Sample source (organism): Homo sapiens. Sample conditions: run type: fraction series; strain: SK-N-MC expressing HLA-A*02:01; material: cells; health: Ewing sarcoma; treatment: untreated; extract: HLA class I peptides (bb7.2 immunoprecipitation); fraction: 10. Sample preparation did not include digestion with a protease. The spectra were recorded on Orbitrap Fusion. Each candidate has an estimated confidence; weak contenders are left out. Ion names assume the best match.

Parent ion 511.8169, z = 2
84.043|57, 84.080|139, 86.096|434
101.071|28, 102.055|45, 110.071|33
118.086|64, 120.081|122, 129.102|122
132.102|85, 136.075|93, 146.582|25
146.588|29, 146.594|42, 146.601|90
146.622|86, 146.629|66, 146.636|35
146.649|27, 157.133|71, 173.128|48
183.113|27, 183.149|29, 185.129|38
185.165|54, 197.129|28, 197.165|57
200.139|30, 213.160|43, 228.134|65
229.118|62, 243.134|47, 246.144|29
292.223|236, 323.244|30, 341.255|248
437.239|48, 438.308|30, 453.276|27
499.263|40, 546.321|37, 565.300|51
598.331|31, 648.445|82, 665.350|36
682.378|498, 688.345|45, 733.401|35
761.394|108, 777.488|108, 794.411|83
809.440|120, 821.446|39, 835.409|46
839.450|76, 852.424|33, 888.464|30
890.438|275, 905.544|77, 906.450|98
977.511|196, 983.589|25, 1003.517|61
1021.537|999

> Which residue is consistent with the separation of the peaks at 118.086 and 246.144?
The observed gap, 128.058, agrees with the residue mass of glutamine (Q), 128.059.

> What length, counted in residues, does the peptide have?
Peptide length = 9 residues.

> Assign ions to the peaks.
y1+ +V = 118.09, y2+ +Q = 246.14, y6+ = 682.38, b3+ +KVL = 341.26, b4+ +P = 438.31, b6+ +PL = 648.45, b7+ +E = 777.49, b8+ +Q = 905.54, b8++ = 453.28, y2-H2O+ = 228.13, y2-NH3+ = 229.12, y6-NH3+ = 665.35, b3-H2O+ = 323.24, int(PPLE) = 437.24, int(PPLEQ) = 565.30, immonium E-H2O = 84.04, immonium K-NH3 = 84.08, immonium L/I = 86.10, immonium Q = 101.07, immonium E = 102.06

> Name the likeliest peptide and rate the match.
KVLPPLEQV
Estimated probability: 99%

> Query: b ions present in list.
b3, b4, b6, b7 and b8.

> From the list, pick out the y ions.
y1, y2 and y6.